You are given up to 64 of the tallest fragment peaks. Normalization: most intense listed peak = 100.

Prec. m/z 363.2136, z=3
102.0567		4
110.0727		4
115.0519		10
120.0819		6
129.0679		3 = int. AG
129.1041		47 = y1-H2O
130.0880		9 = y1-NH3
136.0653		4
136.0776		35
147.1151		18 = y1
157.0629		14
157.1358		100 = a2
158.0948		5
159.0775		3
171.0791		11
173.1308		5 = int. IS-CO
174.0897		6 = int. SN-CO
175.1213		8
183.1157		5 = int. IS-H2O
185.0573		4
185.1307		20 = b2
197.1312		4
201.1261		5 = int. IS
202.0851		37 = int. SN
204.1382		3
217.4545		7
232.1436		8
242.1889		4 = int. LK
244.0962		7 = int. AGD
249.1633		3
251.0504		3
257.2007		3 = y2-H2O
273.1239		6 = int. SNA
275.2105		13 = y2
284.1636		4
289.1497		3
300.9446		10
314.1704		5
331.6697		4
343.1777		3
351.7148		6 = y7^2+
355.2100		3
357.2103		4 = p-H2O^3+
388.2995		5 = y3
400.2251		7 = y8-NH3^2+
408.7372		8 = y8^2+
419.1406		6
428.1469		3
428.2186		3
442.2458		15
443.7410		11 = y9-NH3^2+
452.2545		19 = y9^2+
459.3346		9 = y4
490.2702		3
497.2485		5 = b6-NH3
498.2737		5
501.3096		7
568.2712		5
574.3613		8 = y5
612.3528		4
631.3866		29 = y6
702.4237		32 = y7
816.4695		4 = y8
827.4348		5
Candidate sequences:
1. AISNAGDALKK 0.99
Monoisotopic mass: 1086.6033 Da
Precursor error: +14.4 ppm
Matched intensity: 66%
Backbone bonds with an ion: 9 of 10
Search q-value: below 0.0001
Neutral mass: 1086.619 Da

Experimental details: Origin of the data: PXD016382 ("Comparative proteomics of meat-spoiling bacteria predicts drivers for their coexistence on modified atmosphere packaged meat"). Sample conditions: material: bacterial cells; medium: meat simulation medium; time: exponential growth phase. Cleaved with trypsin. Tandem mass spectra were obtained on Q Exactive HF-X by means of HCD fragmentation.